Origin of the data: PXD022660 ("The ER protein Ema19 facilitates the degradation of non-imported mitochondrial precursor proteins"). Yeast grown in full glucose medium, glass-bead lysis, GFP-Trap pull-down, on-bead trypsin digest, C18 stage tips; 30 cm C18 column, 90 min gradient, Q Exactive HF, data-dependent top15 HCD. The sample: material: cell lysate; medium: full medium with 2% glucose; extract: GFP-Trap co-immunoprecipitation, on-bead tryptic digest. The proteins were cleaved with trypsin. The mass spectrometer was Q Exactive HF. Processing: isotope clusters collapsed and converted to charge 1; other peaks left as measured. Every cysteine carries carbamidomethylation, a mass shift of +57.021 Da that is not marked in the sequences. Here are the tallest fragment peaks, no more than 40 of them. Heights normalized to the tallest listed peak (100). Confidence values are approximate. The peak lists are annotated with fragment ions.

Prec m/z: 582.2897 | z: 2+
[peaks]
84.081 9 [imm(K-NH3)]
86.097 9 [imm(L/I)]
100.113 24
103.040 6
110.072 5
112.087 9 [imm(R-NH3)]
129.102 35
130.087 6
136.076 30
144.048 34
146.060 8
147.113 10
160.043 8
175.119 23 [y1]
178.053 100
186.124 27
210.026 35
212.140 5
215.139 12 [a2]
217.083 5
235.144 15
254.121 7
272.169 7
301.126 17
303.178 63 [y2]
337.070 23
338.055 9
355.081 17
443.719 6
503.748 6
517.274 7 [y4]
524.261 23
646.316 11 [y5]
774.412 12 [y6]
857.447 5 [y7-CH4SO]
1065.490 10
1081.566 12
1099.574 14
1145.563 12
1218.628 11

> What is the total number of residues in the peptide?
Length: 9 residues.

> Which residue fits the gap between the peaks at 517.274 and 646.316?
Measured gap 129.042 versus residue mass 129.043: a match to glutamate (E).

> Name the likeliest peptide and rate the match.
ELM[+15.9949]KEVDQR (confidence 99%)

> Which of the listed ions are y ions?
y1, y2, y4, y5 and y6.